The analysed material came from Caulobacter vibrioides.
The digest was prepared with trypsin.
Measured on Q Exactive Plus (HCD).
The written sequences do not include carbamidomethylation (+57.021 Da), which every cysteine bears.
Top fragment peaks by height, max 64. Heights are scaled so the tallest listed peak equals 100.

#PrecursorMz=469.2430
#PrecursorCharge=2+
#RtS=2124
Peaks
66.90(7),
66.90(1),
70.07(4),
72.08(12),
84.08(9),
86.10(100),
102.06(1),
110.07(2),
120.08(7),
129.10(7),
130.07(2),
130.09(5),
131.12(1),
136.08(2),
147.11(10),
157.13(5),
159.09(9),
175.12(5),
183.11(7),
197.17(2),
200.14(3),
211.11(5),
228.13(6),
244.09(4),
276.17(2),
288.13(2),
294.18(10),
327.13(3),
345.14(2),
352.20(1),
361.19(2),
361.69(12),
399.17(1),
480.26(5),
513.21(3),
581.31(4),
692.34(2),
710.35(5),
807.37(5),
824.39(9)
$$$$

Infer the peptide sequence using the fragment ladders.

The neutral mass calculated from the precursor m/z 469.2430 and charge 2+ is 936.471 Da.

The y series is read from the C-terminus and starts from water plus a proton (19.018):
y1 147.11: +128.09 = K
y2 294.18: +147.07 = F
y3 480.26: +186.08 = W
y4 581.31: +101.05 = T
y5 710.35: +129.04 = E
y6 824.39: +114.04 = N
From: last y ion; to: whole peptide (MH+); difference: 113.09 = L/I

The match is LNETWFK (calculated mass 936.471 Da). The ladders do not distinguish L from I.

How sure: secure
Fragment assignments:
mz,ion
84.08,imm(K-NH3)
86.10,imm(L/I)
102.06,imm(E)
120.08,imm(F)
129.10,y1-H2O
130.09,y1-NH3
147.11,y1
159.09,imm(W)
200.14,a2
211.11,b2-NH3
228.13,b2
244.09,int NE
276.17,y2-H2O
288.13,int TW
294.18,y2
327.13,int NET-H2O
345.14,int NET
480.26,y3
581.31,y4
692.34,y5-H2O
710.35,y5
807.37,y6-NH3
824.39,y6